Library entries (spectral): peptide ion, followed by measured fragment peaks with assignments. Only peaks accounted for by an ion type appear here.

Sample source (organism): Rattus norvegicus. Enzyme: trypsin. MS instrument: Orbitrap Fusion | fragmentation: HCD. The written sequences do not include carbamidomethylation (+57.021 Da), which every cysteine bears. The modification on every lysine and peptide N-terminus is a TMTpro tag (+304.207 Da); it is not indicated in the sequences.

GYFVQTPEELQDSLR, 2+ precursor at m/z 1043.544
120.081	19	imm(F)
158.092	9	y1-NH3
175.119	42	y1
227.103	11	int. PE
288.203	8	y2
305.214	22	whole tag
334.241	6	a1
356.145	15	int. PEE
362.236	45	b1
375.235	100	y3
490.261	7	y4
497.304	22	a2
525.299	45	b2
618.320	6	y5
644.372	17	a3
672.367	51	b3
731.404	19	y6
743.441	10	a4
771.436	34	b4
860.448	10	y7
899.494	27	b5
1000.541	17	b6
1035.036	6	prec-NH3++
1086.542	30	y9
1087.543	33	y9 13C
1187.589	10	y10
1188.591	13	y10 13C
1298.628	6	y11-NH3
1315.646	8	y11
1414.716	7	y12
Conf.: 0.99

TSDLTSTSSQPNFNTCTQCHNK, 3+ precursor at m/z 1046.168
171.076	14	int. TS-H2O
184.108	9	int. PN-CO
189.087	10	int. TS
212.103	54	int. PN
216.098	9	int. SQ
298.097	7	int. CH
305.214	35	whole tag
351.715	15	y3++
359.171	21	int. PNF
406.262	29	b1
451.320	53	y1
473.214	14	int. PNFN
493.294	11	b2
548.336	7	y2-NH3
565.363	77	y2
608.321	100	b3
676.822	7	y8++
702.422	43	y3
721.405	58	b4
804.442	10	b5-H2O
822.452	49	b5
862.452	26	y4
891.474	17	b6-H2O
904.415	7	y12-NH3++
904.915	11	y12-NH3++ 13C
909.484	23	b6
912.925	10	y12++
973.485	7	y5-NH3
990.512	7	y5
991.513	7	y5 13C
992.520	13	b7-H2O
1010.532	16	b7
1079.553	10	b8-H2O
1091.558	10	y6
1097.564	10	b8
1166.586	13	b9-H2O
1184.598	8	b9
1251.590	8	y7
1294.644	10	b10-H2O
1312.655	18	b10
1313.658	19	b10 13C
Conf.: 0.99

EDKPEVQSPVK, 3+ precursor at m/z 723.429
305.215	70	whole tag
406.262	19	a1
434.257	18	b1
451.320	100	y1
491.296	17	b3++
549.284	62	b2
550.388	15	y2
604.344	40	b5++
647.441	84	y3
653.879	24	b6++
717.907	27	b7++
734.473	42	y4
752.418	8	b8-H2O++
752.920	9	b8-H2O++ 13C
761.422	14	b8++
761.925	17	b8++ 13C
810.501	15	y9++
862.531	13	y5
961.600	9	y6
981.586	8	b3
1187.694	14	y8
1188.699	18	y8 13C
Conf.: 0.99

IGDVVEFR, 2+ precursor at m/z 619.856
120.081	30	imm(F)
158.092	19	y1-NH3
175.119	56	y1
229.118	7	int. VE
305.161	20	y2-NH3
305.214	36	whole tag
322.187	100	y2
390.304	16	a1
418.298	42	b1
451.229	7	y3
475.320	6	b2
550.298	7	y4
562.350	5	a3
590.347	34	b3
649.366	73	y5
689.415	33	b4
788.483	12	b5
821.414	13	y7
917.525	16	b6
Conf.: 0.99